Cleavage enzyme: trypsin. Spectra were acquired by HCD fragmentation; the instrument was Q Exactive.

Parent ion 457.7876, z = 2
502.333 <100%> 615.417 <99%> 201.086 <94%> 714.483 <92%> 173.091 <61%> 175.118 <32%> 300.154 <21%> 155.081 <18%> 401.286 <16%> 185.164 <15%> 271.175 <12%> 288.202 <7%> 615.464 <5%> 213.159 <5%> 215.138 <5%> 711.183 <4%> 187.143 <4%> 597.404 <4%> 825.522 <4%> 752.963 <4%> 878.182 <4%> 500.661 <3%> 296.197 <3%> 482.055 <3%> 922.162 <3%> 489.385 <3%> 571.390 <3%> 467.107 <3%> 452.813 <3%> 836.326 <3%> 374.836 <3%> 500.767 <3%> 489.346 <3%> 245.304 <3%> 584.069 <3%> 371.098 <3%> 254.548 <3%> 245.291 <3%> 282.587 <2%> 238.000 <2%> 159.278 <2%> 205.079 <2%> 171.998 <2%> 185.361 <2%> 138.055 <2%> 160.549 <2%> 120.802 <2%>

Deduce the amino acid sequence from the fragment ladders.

With a charge of 2+, the precursor at m/z 457.7876 amounts to 913.561 Da as a neutral molecule.

y series, C-terminal residue first, counted from water plus a proton (19.018):
y1 175.118: +156.100 = R
y2 288.202: +113.084 = L/I
y3 401.286: +113.084 = L/I
y4 502.333: +101.047 = T
y5 615.417: +113.084 = L/I
y6 714.483: +99.066 = V
From the end of the y ladder to the whole peptide (MH+): 200.08 = possibly A + E

From the N-terminus, the b series, with one proton (1.007) as its origin:
b2 201.086: +200.079 = possibly A + E, or C + P
b3 300.154: +99.068 = V

Partial sequence: <gap 200.079>VLTLLR. I and L are not distinguished.

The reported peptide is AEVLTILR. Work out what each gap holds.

The gap of 200.079 is AE, calculated 200.080.
Calculated mass 913.560 Da; observed 913.561 Da.

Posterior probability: 99%
Fragment assignments: 175.118 = y1, 288.202 = y2, 401.286 = y3, 502.333 = y4, 615.417 = y5, 714.483 = y6, 201.086 = b2, 300.154 = b3, 271.175 = y2-NH3, 597.404 = y5-H2O, 825.522 = y7-H2O, 173.091 = a2, 185.164 = int. VL-CO, 187.143 = int. LT-CO, 213.159 = int. VL, 215.138 = int. LT